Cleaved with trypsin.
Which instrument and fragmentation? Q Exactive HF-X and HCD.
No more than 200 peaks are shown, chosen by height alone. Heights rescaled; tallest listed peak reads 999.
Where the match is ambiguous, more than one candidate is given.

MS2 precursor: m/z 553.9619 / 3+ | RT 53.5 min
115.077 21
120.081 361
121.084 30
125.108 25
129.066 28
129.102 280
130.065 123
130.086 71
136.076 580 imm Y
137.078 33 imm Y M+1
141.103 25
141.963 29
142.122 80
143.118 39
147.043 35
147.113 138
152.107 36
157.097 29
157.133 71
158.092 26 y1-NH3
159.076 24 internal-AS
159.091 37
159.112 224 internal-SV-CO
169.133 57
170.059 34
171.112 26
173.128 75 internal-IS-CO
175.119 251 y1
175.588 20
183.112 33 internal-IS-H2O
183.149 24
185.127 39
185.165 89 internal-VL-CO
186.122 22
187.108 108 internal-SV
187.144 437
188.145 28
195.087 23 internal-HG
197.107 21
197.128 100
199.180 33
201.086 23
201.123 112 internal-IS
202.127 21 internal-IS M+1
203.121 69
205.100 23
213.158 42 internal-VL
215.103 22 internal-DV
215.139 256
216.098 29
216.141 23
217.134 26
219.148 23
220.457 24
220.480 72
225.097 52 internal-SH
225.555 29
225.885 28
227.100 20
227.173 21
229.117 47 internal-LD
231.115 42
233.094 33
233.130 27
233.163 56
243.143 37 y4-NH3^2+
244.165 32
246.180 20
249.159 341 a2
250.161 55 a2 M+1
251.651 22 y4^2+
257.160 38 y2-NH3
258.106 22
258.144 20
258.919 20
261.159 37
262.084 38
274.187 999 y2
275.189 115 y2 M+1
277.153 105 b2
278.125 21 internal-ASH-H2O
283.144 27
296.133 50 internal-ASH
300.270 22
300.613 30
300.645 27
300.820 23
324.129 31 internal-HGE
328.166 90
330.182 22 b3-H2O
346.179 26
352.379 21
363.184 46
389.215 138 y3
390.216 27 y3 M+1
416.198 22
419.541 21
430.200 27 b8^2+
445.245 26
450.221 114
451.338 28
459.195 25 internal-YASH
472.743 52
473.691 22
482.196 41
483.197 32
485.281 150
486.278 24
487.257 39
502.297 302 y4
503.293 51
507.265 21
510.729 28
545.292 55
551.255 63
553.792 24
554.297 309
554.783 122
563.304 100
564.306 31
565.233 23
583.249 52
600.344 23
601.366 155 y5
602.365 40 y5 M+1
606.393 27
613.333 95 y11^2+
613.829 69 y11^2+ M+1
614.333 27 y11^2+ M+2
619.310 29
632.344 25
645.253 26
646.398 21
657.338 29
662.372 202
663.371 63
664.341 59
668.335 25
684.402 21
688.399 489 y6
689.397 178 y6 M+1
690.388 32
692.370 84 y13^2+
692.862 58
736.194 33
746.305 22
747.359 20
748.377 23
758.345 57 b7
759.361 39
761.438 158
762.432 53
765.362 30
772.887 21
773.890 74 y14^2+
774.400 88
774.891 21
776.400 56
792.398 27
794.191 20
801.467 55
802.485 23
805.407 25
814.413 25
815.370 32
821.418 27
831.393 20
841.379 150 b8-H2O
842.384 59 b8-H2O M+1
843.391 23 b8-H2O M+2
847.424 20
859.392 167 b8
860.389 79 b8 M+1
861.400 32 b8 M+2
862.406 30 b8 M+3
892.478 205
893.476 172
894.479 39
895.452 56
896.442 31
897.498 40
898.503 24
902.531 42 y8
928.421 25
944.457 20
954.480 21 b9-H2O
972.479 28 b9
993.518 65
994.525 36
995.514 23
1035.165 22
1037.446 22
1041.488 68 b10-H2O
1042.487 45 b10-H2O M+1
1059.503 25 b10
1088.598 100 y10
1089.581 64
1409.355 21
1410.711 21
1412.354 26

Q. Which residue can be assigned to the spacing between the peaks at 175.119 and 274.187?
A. Gap: 99.068 | Match: valine (V) | Residue mass: 99.068

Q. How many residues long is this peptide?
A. 15 residues long.

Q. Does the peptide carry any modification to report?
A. No, nothing to report.

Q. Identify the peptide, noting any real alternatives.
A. LYASHGETISVLDVR
Confidence: secure
Close rivals: none close
Likely co-fragmented peptide: LTMVVLSSEK [z=2] - 147.113 is y1; 215.139 is b2; 346.179 is b3; 445.245 is b4; 450.221 is y4; 563.304 is y5; 662.372 is y6; 761.438 is y7; 892.478 is y8